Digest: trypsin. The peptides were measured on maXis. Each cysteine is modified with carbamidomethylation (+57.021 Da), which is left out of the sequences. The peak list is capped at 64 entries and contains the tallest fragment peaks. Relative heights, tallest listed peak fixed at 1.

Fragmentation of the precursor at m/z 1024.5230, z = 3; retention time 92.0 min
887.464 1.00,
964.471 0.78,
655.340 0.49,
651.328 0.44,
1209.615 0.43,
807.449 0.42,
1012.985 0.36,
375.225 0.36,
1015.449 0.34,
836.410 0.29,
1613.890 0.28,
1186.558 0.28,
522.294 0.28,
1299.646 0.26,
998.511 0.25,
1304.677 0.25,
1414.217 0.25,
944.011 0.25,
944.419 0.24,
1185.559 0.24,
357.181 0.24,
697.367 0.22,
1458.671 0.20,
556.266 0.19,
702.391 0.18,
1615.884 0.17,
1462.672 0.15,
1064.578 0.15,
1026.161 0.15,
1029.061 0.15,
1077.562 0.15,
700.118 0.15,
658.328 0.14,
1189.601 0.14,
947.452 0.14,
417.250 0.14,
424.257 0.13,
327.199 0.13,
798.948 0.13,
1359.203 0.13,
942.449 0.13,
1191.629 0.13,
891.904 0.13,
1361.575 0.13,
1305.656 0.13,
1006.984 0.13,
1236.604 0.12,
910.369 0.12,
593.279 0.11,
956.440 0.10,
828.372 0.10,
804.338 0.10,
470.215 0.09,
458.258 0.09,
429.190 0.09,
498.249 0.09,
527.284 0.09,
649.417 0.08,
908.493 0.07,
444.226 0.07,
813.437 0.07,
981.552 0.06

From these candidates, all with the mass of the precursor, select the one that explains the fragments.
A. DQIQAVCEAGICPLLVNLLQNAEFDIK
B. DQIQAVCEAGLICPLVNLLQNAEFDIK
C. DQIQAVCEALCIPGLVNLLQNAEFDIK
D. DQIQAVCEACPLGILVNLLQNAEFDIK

Best fit: B

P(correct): 99%
Peak annotations: 357.181 -> b3, 375.225 -> y3, 424.257 -> internal PLVN, 444.226 -> internal GLIC, 522.294 -> y4, 556.266 -> b5, 651.328 -> y5, 655.340 -> b6, 702.391 -> y12++, 798.948 -> y14-NH3++, 807.449 -> y14++, 836.410 -> y7, 887.464 -> y15++, 944.011 -> y16++, 944.419 -> b8, 947.452 -> y8-NH3, 964.471 -> y8, 1015.449 -> b9, 1029.061 -> y18++, 1064.578 -> y19++, 1077.562 -> y9, 1185.559 -> b11, 1186.558 -> b11 M+1, 1304.677 -> y11, 1458.671 -> b13, 1613.890 -> y14